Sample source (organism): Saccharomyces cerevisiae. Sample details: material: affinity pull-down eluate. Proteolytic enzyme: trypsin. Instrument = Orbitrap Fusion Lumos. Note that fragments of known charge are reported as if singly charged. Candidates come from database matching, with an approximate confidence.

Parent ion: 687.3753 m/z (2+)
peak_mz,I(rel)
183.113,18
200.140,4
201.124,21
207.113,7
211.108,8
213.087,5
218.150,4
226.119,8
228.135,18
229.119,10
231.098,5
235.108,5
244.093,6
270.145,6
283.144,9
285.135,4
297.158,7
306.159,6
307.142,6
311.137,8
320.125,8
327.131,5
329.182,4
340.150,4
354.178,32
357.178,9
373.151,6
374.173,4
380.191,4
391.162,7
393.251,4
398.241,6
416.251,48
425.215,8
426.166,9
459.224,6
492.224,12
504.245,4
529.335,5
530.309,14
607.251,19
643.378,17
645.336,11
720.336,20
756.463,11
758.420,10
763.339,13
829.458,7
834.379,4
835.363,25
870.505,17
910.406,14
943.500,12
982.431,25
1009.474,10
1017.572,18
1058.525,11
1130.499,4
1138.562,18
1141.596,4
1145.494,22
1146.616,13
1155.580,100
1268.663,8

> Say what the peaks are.
a2 200.140
y2-NH3 201.124
b2-NH3 211.108
y2 218.150
b2 228.135
int(PTA) 270.145
a3 329.182
b3-NH3 340.150
b3 357.178
int(NEF-H2O) 373.151
int(NEF) 391.162
y4-H2O 398.241
y4 416.251
b4 504.245
y5 529.335
y6 643.378
y7 756.463
y8 870.505
y9 1017.572
y10 1146.616

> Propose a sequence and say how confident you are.
LNEFNINIPTAK [0.99]